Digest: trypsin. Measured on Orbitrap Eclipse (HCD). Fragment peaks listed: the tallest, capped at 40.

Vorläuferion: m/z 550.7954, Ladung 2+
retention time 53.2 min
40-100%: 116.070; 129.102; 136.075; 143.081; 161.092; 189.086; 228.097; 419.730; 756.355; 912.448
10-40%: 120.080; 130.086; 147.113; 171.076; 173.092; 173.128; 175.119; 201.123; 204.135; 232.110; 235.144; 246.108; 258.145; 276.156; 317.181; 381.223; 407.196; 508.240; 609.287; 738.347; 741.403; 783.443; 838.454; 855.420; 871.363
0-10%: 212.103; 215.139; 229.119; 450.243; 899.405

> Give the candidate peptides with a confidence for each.
* YVPNVFPHK 99%

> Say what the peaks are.
immonium F 120.080; y1-H2O 129.102; y1-NH3 130.086; immonium Y 136.075; y1 147.113; a2 235.144; y3 381.223; y7 2+ 419.730; y6 741.403; y7 838.454

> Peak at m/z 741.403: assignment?
Ion: y6. m/z: 741.403. Corresponds to the last 6 residues (NVFPHK), charge 1+.